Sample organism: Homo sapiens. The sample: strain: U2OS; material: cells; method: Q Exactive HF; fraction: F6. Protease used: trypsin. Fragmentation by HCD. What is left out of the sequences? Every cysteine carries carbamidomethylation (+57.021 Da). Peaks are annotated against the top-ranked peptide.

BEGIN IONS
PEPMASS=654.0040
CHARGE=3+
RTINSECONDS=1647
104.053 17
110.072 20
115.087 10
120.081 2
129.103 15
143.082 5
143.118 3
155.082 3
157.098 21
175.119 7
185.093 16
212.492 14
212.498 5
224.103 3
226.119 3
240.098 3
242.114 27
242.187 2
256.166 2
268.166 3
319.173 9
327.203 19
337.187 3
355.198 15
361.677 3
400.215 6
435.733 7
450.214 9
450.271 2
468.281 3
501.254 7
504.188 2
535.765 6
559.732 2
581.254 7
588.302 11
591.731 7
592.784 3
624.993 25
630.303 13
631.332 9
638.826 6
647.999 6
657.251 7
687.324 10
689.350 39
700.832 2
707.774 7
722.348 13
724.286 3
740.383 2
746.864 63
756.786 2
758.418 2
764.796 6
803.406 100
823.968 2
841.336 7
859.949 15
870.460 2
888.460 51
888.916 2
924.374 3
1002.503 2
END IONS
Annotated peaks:
int(PG): 155.082
a2: 157.098
y1: 175.119
b2: 185.093
b3-H2O: 224.103
b3: 242.114
int(PGL): 268.166
a4: 327.203
b4-H2O: 337.187
b4: 355.198
b5-H2O: 450.271
b5: 468.281
y10(2+): 588.302
y17(3+): 624.993
y11(2+): 638.826
prec-H2O(3+): 647.999
y12(2+): 689.350
y13(2+): 746.864
y14(2+): 803.406
y15(2+): 859.949
y16(2+): 888.460
Call: SPGLLDTTPIRGSCTTQR
Confidence: 90%
Next best: none found
Molecular formula: C80H138N26O29S | Monoisotopic mass: 1958.9844 Da | Mass error: +3.0 ppm | Intensity explained: 62% | Protein match: Structure-specific endonuclease subunit SLX4 (SLX4, Q8IY92) | Organism: Homo sapiens | Observed mass: 1958.990 Da | Residues whose order the peaks leave open: P9-Q17